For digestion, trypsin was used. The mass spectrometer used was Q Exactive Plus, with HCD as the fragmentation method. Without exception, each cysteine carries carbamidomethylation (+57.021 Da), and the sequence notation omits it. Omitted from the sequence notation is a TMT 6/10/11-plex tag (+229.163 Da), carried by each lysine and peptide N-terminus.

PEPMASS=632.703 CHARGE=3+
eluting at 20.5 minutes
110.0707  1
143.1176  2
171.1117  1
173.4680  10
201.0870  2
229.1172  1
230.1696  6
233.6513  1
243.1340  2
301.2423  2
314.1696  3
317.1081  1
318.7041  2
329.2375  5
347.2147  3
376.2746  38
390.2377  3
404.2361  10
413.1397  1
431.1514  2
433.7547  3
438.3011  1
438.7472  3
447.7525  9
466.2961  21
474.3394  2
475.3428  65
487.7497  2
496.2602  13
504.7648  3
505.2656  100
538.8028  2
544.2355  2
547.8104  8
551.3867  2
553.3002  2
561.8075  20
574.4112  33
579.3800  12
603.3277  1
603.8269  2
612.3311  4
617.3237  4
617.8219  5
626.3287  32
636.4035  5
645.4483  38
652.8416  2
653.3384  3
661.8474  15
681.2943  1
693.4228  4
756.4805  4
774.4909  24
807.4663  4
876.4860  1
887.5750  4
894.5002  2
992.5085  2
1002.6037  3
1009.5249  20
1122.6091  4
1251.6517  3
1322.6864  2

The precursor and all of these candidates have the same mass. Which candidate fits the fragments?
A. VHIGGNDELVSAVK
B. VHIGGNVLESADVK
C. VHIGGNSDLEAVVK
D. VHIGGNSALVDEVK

C (VHIGGNSDLEAVVK). The counts of b and y ions that match are 12 for A, 12 for B, 27 for C and 15 for D.

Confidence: almost certain
Fragment assignments: 505.27 b8++ | 475.34 y2+ | 376.27 y1+ | 645.45 y4+ | 574.41 y3+ | 626.33 b10++ | 774.49 y5+ | 466.30 b2+ | 561.81 b9++ | 1009.52 b8+ | 661.85 b11++ | 496.26 b8-H2O++ | 579.38 b3+ | 404.24 b6++ | 447.75 b7++ | 230.17 tag ion | 636.40 b4+ | 329.24 b1+ | 617.82 b10-H2O++ iso1 | 887.58 y6+ | 807.47 b6+ | 756.48 y5-H2O+ | 617.32 b10-H2O++ | 693.42 b5+ | 1122.61 b9+ | 347.21 b5++ | 438.75 b7-H2O++ | 653.34 b11-NH3++ | 314.17 int. LEA | 1251.65 b10+ | 1002.60 y7+ | 243.13 int. LE | 143.12 int. IG-CO | 652.84 b11-H2O++ | 318.70 b4++ | 1322.69 b11+ | 201.09 int. EA | 551.39 a3+ | 894.50 b7+ | 301.24 a1+ | 229.12 int. DL | 438.30 a2+ | 171.11 int. IG | 110.07 imm H | 876.49 b7-H2O+ | 233.65 b2++ | 317.11 int. NSD